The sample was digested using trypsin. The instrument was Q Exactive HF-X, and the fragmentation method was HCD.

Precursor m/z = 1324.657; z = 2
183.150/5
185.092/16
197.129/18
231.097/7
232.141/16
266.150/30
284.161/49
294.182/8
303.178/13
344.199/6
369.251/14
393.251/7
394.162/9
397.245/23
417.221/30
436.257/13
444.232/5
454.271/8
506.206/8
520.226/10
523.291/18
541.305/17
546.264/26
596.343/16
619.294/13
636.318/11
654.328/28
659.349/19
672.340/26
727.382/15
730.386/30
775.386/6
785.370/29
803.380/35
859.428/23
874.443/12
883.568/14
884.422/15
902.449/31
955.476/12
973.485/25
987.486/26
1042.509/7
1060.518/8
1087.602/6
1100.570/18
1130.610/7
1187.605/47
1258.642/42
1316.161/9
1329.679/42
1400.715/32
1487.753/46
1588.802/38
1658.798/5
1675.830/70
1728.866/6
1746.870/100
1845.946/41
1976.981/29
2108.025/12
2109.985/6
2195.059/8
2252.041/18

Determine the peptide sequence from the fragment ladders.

Since the precursor at m/z 1324.657 has charge 2+, its neutral mass is 2647.299 Da.

y-ion series, C-terminus onward, starting at 19.018 (water plus a proton):
y2 232.141: +213.123 = a gap that fits G + R, or N + V (order open)
y3 303.178: +71.037 = A
y4 417.221: +114.043 = N
y5 546.264: +129.043 = E
y6 659.349: +113.085 = L/I
y7 730.386: +71.037 = A
y8 859.428: +129.042 = E
y9 987.486: +128.058 = Q
y10 1100.570: +113.084 = L/I
y11 1187.605: +87.035 = S
y12 1258.642: +71.037 = A
y13 1329.679: +71.037 = A
y14 1400.715: +71.036 = A
y15 1487.753: +87.038 = S
y16 1588.802: +101.049 = T
y17 1675.830: +87.028 = S
y18 1746.870: +71.040 = A
y19 1845.946: +99.076 = V
y20 1976.981: +131.035 = M
y21 2108.025: +131.044 = M
y22 2195.059: +87.034 = S
Gap between the last y ion and the whole peptide (MH+): 453.25 = an unassigned stretch

We read the b series from the N-terminus, starting from a proton (1.007):
b2 185.092: +184.085 = a gap that fits P + S (order open)
b3 284.161: +99.069 = V
b4 397.245: +113.084 = L/I
b5 454.271: +57.026 = G
b6 541.305: +87.034 = S
b7 672.340: +131.035 = M
b8 803.380: +131.040 = M
b9 902.449: +99.069 = V
b10 973.485: +71.036 = A
b11 1060.518: +87.033 = S

Putting the steps together: [gap 184.085]VLGSMMVASTSAAASLQEALENA[gap 213.123]. This is not a full sequence. Any L could be I.

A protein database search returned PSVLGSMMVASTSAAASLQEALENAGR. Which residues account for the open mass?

Gap 184.085 -> PS (184.085)
Gap 213.123 -> GR (213.123)
Calculated mass 2647.295 Da; observed 2647.299 Da.

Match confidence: 0.90
Could also be: SPVLGSMMVASTSAAASLQEALENAGR (0.10)
Peak labels (first sequence):
ion	m/z
b2	185.092
y2	232.141
b3-H2O	266.150
b3	284.161
y3	303.178
a4	369.251
b4	397.245
y4	417.221
b5-H2O	436.257
b5	454.271
b6-H2O	523.291
b6	541.305
y5	546.264
b7-H2O	654.328
y6	659.349
b7	672.340
y7	730.386
a8	775.386
b8-H2O	785.370
b8	803.380
y8	859.428
b9	902.449
b10-H2O	955.476
b10	973.485
y9	987.486
b11-H2O	1042.509
b11	1060.518
y10	1100.570
y11	1187.605
y12	1258.642
y13	1329.679
y14	1400.715
y15	1487.753
y16	1588.802
y17-NH3	1658.798
y17	1675.830
y18-H2O	1728.866
y18	1746.870
y19	1845.946
y20	1976.981
y21	2108.025
y22	2195.059